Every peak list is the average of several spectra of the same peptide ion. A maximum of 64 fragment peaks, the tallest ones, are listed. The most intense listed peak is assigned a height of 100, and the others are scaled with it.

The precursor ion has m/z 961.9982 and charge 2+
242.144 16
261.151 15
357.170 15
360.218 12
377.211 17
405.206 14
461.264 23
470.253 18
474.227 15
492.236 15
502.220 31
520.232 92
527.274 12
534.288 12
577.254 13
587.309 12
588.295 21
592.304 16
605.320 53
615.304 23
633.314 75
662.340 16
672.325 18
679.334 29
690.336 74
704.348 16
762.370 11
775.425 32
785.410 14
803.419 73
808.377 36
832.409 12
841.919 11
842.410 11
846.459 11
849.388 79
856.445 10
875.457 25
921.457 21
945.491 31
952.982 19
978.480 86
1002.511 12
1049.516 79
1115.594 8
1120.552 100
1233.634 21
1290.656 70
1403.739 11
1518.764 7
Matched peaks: 261.151 is y2; 360.218 is y3; 461.264 is y4; 592.304 is y5; 679.334 is y6; 808.377 is y7; 921.457 is y8; 978.480 is y9; 1049.516 is y10; 1120.552 is y11; 1233.634 is y12; 1290.656 is y13; 1403.739 is y14; 1518.764 is y15; 242.144 is b3; 405.206 is b4; 520.232 is b5; 633.314 is b6; 690.336 is b7; 803.419 is b8; 945.491 is b10; 1002.511 is b11; 1115.594 is b12; 832.409 is y16-H2O++; 502.220 is b5-H2O; 615.304 is b6-H2O; 672.325 is b7-H2O; 785.410 is b8-H2O; 856.445 is b9-H2O; 377.211 is a4; 492.236 is a5; 605.320 is a6; 662.340 is a7; 775.425 is a8; 952.982 is precursor-H2O++
Best hit: AGLYDIGIAAGLESMTVNK, probability 99%
Modifications: none
Calculated monoisotopic mass: 1921.9819 Da
Bonds covered: 15 of 18

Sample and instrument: Sample organism: Zea mays. Fragment ions were generated by CID.